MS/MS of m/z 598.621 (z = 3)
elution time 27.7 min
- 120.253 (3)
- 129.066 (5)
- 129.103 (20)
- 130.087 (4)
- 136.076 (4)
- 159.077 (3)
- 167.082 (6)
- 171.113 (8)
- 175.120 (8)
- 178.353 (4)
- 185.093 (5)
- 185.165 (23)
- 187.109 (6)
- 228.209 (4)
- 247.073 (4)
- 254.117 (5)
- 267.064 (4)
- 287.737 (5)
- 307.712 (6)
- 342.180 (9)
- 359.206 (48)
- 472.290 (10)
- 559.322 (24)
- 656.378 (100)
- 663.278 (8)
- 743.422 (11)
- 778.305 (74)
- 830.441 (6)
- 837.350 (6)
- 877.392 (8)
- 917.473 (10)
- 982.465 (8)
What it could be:
1) (+42.01)-KSASSC(+57.02)DVSSSPSLPSR: near certain
Monoisotopic mass: 1792.8261 Da | Explained intensity: 72% | Bond coverage: 10 of 16 | Precursor neutral mass: 1792.841 Da
Peak annotations:
y6 656.378
b7 778.305
y3 359.206
y5 559.322
y4 472.290
y9 917.473
y3-17 342.180
b1 171.113
y1 175.120
b6 663.278
internal SP-18 167.082
y8 830.441
internal VS 187.109
internal SP 185.093
internal SA 159.077

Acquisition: The sample was prepared from Homo sapiens. Digestion of the proteins employed trypsin. Acquired with HCD fragmentation.